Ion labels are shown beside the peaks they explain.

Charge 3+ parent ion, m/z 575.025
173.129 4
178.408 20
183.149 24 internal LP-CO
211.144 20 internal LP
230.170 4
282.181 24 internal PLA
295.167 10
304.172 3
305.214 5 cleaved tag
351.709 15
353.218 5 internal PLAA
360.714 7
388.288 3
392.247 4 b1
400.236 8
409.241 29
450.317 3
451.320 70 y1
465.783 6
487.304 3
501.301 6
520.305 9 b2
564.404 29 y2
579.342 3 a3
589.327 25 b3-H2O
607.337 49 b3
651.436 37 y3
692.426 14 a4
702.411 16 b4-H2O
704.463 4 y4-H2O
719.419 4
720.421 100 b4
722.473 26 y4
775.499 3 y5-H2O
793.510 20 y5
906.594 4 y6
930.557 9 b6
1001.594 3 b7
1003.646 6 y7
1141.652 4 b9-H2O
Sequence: (tmtpro)-SQSLPLAASLK(tmtpro) [0.99]
Modifications: a TMTpro tag on the N-terminus and a TMTpro tag on K11
Monoisotopic mass: 1722.0537 Da
Matched intensity: 80%
Backbone bonds with an ion: 10 of 10
Protein: E3 ubiquitin-protein ligase UBR4 (UBR4, Q5T4S7)
Location: 1275-1285
Observed mass: 1722.053 Da
Specificity: one end was not made by the enzyme
Residues the ladder does not order: none

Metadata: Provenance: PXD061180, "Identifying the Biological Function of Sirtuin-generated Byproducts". Taxon: Homo sapiens. Sample details: strain: HCT116; material: cell lysate; extract: soluble fraction after 48-58 °C heat gradient; multiplexed treatments: water control, O-acetyl-ADP-ribose, ADP-ribose, nicotinamide, NAD, AMP (1 mM each). Digestion enzyme: trypsin. These are HCD spectra acquired on Orbitrap Fusion Lumos.